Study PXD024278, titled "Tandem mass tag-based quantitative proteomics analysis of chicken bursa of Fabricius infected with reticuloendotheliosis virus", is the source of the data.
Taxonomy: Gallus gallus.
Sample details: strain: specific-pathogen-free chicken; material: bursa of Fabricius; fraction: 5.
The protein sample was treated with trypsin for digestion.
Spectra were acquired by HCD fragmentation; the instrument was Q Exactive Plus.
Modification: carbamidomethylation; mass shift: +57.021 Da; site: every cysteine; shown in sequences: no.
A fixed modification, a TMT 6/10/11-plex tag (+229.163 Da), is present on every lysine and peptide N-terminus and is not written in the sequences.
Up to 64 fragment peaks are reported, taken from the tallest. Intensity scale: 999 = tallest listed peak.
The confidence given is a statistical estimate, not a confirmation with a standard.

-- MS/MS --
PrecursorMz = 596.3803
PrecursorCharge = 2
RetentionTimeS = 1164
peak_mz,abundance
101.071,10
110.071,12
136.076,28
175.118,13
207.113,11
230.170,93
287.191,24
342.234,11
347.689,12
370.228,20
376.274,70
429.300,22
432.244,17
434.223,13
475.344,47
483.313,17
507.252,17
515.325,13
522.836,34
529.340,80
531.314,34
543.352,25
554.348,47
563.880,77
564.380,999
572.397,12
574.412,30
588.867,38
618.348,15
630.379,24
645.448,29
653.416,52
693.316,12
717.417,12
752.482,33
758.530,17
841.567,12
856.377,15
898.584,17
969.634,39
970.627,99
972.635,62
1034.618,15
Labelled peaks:
y1 +K 376.274
y2 +V 475.344
y3 +V 574.412
y4 +A 645.448
y5 +L 758.530
b1 +G 287.191
b2 +M(ox) 434.223
b4 +LA 618.348
b5 +V 717.417
y6-64 841.567
b2-64 370.228
b3-64 483.313
b4-64 554.348
b5-64 653.416
b6-64 752.482
prec-64^2+ 564.380
intact tag 230.170
Assignment: GM(ox)LAVVK
Chance of being right: 90%
Formula: C48[13C]8H100N10[15N]2O13S
Precursor mass error: -0.2 ppm
Matched intensity: 67%
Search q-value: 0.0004
Order not shown by the fragments: none